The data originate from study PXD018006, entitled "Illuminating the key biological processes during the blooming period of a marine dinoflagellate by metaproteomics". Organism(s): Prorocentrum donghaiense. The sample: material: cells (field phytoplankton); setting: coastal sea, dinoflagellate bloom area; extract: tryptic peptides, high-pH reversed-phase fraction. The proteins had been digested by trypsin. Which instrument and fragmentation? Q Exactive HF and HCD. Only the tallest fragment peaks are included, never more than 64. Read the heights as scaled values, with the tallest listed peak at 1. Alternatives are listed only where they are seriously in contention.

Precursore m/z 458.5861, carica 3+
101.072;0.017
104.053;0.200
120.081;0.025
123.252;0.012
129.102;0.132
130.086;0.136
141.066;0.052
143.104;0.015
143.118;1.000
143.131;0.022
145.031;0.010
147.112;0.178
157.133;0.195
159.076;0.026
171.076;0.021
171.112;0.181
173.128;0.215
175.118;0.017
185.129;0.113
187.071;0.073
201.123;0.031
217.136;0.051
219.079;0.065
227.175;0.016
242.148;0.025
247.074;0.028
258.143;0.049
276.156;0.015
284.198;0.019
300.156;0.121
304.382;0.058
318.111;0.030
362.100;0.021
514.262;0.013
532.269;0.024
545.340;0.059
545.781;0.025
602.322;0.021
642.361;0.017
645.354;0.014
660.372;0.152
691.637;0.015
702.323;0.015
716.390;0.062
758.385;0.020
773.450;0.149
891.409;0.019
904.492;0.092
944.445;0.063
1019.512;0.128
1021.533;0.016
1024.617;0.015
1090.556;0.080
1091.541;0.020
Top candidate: GLIADMIDRLEK [very high]
Theoretical neutral mass: 1372.7384 Da
Mass error: -1.4 ppm
Explained intensity: 79%
Backbone bonds with an ion: 9 of 11
Neutral mass: 1372.736 Da
Order taken from the database: G1-L2, R9-L10
Fragment matches: 104.053 immonium M, 129.102 y1-H2O, 130.086 y1-NH3, 143.118 a2, 147.112 y1, 157.133 int IA-CO, 159.076 int AD-CO, 171.112 b2, 185.129 int IA, 187.071 int AD, 219.079 int DM-CO, 227.175 int LI, 247.074 int DM, 258.143 y2-H2O, 276.156 y2, 284.198 b3, 300.156 int IAD, 318.111 int ADM, 514.262 int DRLE, 545.340 y4, 545.781 y9^2, 602.322 y10^2, 642.361 y5-H2O, 660.372 y5, 773.450 y6, 904.492 y7, 1019.512 y8, 1090.556 y9